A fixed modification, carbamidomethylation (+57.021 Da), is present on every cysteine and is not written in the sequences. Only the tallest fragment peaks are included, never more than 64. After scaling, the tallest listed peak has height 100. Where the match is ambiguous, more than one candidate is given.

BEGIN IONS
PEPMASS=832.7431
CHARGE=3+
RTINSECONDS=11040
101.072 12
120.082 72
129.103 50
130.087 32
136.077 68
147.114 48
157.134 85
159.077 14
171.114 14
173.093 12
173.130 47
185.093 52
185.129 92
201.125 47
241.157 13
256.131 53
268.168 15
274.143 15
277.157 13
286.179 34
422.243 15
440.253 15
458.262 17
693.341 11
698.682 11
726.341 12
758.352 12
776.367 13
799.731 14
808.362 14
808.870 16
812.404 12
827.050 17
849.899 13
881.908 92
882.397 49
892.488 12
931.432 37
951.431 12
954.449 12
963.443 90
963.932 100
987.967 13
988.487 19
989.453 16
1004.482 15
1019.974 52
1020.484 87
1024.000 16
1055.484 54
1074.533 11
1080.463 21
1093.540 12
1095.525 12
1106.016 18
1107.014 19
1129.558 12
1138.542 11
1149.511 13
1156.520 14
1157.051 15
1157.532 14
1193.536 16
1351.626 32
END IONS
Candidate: LATTALYFTYSALEEEM[Oxidation]ERNK
Probability correct: 99%
Molecular formula: C110H170N26O38S
Precursor error: +7.4 ppm
Cleavages seen: 13 of 20
Taxon: Homo sapiens
Observed mass: 2495.207 Da
Order taken from the database: L1-A2, T9-Y10, S11-A12, M17-N20
Peaks accounted for:
* 120.082 = Imm-F
* 129.103 = y1-H2O
* 130.087 = y1-NH3
* 136.077 = Imm-Y
* 147.114 = y1
* 157.134 = a2
* 159.077 = internal SA
* 173.093 = internal AT
* 185.129 = b2
* 268.168 = b3-H2O
* 277.157 = internal LY
* 286.179 = b3
* 440.253 = b5-H2O
* 458.262 = b5
* 693.341 = y5
* 776.367 = y13-CH4SO++
* 808.362 = y13++
* 808.870 = y13++ isotope
* 827.050 = parent-NH3+++
* 849.899 = y14-CH4SO++
* 881.908 = y14++
* 931.432 = y15-CH4SO++
* 951.431 = y7
* 963.443 = y15++
* 1019.974 = y16++
* 1020.484 = y16++ isotope
* 1055.484 = y17++
* 1080.463 = y8
* 1106.016 = y18++
* 1129.558 = y9-CH4SO
* 1156.520 = y19++
* 1193.536 = y9
* 1351.626 = y11

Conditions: The sample under study is from Homo sapiens. Digestion was done with trypsin. Acquired with HCD fragmentation.